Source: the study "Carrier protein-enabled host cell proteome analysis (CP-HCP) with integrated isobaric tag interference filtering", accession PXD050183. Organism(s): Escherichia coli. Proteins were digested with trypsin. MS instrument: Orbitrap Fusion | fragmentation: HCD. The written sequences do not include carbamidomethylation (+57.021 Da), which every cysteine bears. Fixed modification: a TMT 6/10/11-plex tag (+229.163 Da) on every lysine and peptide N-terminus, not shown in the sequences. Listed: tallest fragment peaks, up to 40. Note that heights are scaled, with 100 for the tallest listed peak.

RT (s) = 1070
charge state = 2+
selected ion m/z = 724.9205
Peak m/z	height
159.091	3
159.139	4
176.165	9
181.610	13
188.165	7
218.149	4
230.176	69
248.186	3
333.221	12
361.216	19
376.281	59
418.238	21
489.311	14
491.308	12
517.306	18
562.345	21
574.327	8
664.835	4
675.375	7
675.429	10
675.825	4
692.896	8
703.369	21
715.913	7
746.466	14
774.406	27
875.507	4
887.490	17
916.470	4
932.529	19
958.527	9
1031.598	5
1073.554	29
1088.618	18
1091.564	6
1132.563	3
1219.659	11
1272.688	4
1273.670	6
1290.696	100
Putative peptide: MGVGEAIADK - 99%
Formula: C57[13C]8H111N13[15N]2O19S | Calculated mass: 1447.8110 Da | Precursor mass error: +10.6 ppm | Share of listed intensity explained: 59% | Bond coverage: 9 of 9 | Protein: Large ribosomal subunit protein uL5 (rplE, P62401) | Position in protein: 38-47 | Protein's organism: Escherichia coli | Neutral mass: 1447.826 Da | Residues the ladder does not order: none
Ions assigned:
376.281 y1
491.308 y2
562.345 y3
675.429 y4
746.466 y5
875.507 y6
932.529 y7
1031.598 y8
1088.618 y9
361.216 b1
418.238 b2
517.306 b3
574.327 b4
703.369 b5
774.406 b6
887.490 b7
958.527 b8
1073.554 b9
333.221 a1
489.311 a3
675.375 a5
715.913 precursor-H2O^2